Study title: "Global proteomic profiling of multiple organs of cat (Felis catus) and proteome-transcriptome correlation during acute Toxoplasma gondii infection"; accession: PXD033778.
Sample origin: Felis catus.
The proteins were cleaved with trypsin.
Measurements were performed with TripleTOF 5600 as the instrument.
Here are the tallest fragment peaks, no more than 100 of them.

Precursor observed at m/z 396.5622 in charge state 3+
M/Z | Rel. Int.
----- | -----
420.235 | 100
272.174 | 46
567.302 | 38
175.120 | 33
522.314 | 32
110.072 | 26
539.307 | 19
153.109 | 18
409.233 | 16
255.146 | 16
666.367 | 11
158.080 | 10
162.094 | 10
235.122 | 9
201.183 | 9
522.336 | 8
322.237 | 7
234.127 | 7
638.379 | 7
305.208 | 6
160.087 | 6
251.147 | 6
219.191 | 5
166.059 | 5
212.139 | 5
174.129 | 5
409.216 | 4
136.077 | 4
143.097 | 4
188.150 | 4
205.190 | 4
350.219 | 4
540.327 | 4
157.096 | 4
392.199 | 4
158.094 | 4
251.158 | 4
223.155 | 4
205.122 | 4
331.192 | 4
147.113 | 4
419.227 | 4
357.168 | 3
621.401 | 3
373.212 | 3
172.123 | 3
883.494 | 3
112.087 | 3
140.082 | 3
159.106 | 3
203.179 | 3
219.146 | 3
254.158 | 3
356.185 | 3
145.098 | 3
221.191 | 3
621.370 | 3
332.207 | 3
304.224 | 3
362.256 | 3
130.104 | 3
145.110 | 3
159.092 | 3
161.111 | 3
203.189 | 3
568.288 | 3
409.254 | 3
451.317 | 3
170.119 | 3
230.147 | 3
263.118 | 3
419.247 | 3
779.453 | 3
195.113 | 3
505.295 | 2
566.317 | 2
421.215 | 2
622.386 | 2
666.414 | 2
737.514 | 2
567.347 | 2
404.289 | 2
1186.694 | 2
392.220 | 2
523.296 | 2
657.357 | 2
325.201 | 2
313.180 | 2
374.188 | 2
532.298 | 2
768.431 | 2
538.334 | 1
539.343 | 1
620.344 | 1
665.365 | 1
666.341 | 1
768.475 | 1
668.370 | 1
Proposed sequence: (+304.21)-DFVLHPR
Confidence: very high, 98%
Alternatives: none close
Intensity explained: 56% | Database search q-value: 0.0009 | Organism: Felis catus | Residues whose order the peaks leave open: none
Interpreted peaks: 175.120 is y1 +R; 272.174 is y2 +P; 409.233 is y3 +H; 205.122 is y3^2; 522.314 is y4 +L; 420.235 is b1 +(+304.21)-D; 567.302 is b2 +F; 666.367 is b3 +V; 779.453 is b4 +L; 158.094 is y1-17; 255.146 is y2-17; 392.199 is y3-17; 505.295 is y4-17; 539.307 is a2; 638.379 is a3; 350.219 is VLH internal; 110.072 is immonium H; 112.087 is immonium R-17